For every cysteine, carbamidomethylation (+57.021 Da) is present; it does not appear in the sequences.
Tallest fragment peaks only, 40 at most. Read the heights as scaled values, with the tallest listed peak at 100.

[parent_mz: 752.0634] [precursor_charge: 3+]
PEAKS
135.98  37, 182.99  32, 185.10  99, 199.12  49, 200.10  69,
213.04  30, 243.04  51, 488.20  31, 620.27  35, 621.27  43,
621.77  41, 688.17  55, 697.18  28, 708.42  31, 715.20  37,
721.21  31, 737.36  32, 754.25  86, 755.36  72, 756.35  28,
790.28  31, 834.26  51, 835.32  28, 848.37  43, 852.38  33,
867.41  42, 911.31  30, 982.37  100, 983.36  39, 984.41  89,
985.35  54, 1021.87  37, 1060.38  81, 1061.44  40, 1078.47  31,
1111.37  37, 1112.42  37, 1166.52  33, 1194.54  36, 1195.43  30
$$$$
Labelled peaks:
488.20 → y4
848.37 → y7 +TQM
1060.38 → y9 +PD
1021.87 → y19^2
1078.47 → y20^2 +L
213.04 → b2 +VL
697.18 → b7
984.41 → b10 +DDG
1194.54 → b12 +PL
754.25 → b15^2 +PDT
185.10 → a2
985.35 → b10 13C
1061.44 → y9 13C
1195.43 → b12 13C
Best match: VLAGSIRDDGPLPDTQMDLIK (90%)
PTMs: none | Theoretical neutral mass: 2253.1675 Da | Matched intensity: 39% | Bonds covered: 8 of 20 | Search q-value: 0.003 | Source protein: ornithine cyclodeaminase (Tery_4659, Q10VU6) | Residues: 595-615 | Species: Trichodesmium erythraeum | Precursor neutral mass: 2253.168 Da | Order not shown by the fragments: A3-R7, D8-G10, P11-L12, P13-D14, Q16-M17, D18-K21

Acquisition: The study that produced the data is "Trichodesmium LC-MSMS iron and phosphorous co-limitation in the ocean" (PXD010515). Sampled organism(s): Trichodesmium erythraeum IMS101. Sample conditions: strain: IMS101. The proteins had been digested by trypsin. Instrument | Orbitrap Fusion. Expect fragment mass errors of up to 0.5 m/z.